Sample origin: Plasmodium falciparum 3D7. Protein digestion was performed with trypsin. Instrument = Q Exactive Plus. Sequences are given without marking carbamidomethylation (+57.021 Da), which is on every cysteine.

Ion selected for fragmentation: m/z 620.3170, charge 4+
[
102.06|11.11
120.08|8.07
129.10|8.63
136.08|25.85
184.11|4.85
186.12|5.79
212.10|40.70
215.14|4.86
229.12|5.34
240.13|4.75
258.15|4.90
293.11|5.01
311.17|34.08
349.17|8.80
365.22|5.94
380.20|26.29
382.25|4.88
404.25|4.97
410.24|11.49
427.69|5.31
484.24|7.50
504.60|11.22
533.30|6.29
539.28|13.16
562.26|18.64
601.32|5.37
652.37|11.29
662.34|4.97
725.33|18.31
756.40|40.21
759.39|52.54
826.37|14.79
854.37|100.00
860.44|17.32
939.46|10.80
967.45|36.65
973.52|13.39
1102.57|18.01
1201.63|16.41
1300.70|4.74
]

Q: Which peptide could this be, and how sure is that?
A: FREEYELPNVVELTPEEKEK, 99%

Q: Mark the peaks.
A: 854.37 b6, 759.39 y6, 212.10 int(PN), 756.40 y13^2+, 967.45 b7, 311.17 int(PNV), 380.20 y6^2+, 136.08 Imm-Y, 562.26 b4, 725.33 b5, 1102.57 y9, 860.44 y7, 1201.63 y10, 826.37 a6, 973.52 y8, 539.28 int(PNVVE), 410.24 int(PNVV), 652.37 int(PNVVEL), 504.60 y13^3+, 102.06 Imm-E, 939.46 a7, 129.10 y1-18, 120.08 Imm-F, 484.24 int(PEEK), 533.30 y4, 601.32 y10^2+, 229.12 int(VE), 427.69 b6^2+, 293.11 int(EY), 404.25 y3, 662.34 y5, 258.15 y2-18, 215.14 int(LT), 184.11 int(PN-28), 1300.70 y11